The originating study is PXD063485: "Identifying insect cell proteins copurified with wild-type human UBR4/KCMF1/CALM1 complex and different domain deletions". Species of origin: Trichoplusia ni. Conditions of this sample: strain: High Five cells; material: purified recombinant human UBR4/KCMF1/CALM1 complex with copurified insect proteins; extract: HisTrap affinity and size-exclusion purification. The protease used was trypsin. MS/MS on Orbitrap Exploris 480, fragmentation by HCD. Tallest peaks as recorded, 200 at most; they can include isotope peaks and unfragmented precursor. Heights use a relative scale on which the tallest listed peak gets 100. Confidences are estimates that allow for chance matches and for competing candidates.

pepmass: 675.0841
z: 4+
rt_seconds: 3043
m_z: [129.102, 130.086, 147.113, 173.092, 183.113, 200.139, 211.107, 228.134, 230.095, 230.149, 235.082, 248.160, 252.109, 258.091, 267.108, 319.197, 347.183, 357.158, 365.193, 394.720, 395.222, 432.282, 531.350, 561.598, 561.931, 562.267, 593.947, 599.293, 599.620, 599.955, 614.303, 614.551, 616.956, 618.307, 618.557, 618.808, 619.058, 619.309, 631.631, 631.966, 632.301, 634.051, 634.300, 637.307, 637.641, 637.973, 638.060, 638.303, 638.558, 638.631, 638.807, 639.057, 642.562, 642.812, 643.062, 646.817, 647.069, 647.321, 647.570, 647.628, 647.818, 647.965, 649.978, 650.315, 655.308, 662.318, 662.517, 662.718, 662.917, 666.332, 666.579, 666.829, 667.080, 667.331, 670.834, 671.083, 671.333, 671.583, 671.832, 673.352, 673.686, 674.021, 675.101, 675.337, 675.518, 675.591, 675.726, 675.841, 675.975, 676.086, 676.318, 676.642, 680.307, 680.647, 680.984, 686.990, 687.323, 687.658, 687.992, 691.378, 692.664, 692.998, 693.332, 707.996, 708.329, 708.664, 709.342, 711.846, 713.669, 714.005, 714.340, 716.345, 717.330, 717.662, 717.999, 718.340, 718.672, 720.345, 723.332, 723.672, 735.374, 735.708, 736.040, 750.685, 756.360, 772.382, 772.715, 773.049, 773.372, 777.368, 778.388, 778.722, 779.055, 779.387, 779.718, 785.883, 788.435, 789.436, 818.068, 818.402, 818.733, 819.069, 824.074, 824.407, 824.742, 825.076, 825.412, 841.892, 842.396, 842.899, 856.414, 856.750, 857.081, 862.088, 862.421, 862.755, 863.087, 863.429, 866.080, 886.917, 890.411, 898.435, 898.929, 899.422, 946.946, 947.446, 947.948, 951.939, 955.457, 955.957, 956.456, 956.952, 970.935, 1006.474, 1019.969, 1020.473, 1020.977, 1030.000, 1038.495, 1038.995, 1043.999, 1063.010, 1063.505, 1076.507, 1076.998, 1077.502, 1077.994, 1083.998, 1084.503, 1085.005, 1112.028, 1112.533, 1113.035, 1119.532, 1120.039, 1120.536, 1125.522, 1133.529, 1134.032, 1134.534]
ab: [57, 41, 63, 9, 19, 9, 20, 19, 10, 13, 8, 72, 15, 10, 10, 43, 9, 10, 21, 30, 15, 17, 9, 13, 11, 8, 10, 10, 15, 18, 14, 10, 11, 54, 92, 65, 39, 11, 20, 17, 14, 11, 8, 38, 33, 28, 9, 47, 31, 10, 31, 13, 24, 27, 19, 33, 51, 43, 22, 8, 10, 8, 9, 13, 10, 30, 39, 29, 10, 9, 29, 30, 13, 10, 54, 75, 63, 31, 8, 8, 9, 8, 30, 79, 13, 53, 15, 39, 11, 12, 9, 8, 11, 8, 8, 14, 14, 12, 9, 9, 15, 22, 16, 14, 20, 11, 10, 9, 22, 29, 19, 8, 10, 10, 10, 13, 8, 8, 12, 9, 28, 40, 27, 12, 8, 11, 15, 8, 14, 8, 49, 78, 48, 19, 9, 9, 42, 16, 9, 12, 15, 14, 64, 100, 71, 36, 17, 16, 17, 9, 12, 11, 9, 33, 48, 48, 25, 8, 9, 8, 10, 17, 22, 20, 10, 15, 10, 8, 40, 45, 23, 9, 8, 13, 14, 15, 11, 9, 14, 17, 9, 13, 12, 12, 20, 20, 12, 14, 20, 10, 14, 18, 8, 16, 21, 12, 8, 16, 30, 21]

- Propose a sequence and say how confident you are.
  - INHEGEVNRARYMPQNPC[Carbamidomethyl]VIATK [very likely]

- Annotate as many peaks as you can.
  y1-18 = 129.102 | y1-17 = 130.086 | y1 = 147.113 | a2 = 200.139 | b2-17 = 211.107 | b2 = 228.134 | y2-18 = 230.149 | y2 = 248.160 | y3 = 319.197 | b3-18 = 347.183 | MPQ internal = 357.158 | b3 = 365.193 | y7^2+ = 394.720 | y7^2+ M+1 = 395.222 | y4 = 432.282 | y5 = 531.350 | b15^3+ = 599.293 | y21^4+ = 618.307 | y21^4+ M+1 = 618.557 | y21^4+ M+2 = 618.808 | y21^4+ M+3 = 619.058 | b16^3+ = 637.307 | b16^3+ M+1 = 637.641 | b16^3+ M+2 = 637.973 | b16^3+ M+3 = 638.303 | y22^4+ = 646.817 | y22^4+ M+1 = 647.069 | y22^4+ M+2 = 647.321 | y22^4+ M+3 = 647.570 | p-17^4+ = 670.834 | p-17^4+ M+1 = 671.083 | p-17^4+ M+2 = 671.333 | p-17^4+ M+3 = 671.583 | y17^3+ = 673.352 | y17^3+ M+1 = 673.686 | y17^3+ M+2 = 674.021 | y6 = 691.378 | b12-17^2+ = 711.846 | y19^3+ = 735.374 | y19^3+ M+1 = 735.708 | y19^3+ M+2 = 736.040 | b13-17^2+ = 777.368 | y20^3+ = 778.388 | y20^3+ M+1 = 778.722 | y20^3+ M+2 = 779.055 | y20^3+ M+3 = 779.387 | b13^2+ = 785.883 | y7 = 788.435 | y7 M+1 = 789.436 | y21^3+ = 824.074 | y21^3+ M+1 = 824.407 | y21^3+ M+2 = 824.742 | y21^3+ M+3 = 825.076 | y22^3+ = 862.088 | y22^3+ M+1 = 862.421 | y22^3+ M+2 = 862.755 | y22^3+ M+3 = 863.087 | b15^2+ = 898.435 | b15^2+ M+1 = 898.929 | b16-17^2+ = 946.946 | b16-17^2+ M+1 = 947.446 | b16-17^2+ M+2 = 947.948 | b16^2+ = 955.457 | b16^2+ M+1 = 955.957 | b16^2+ M+2 = 956.456 | b16^2+ M+3 = 956.952 | b18^2+ = 1083.998 | b18^2+ M+1 = 1084.503 | b18^2+ M+2 = 1085.005 | b19^2+ = 1133.529 | b19^2+ M+1 = 1134.032 | b19^2+ M+2 = 1134.534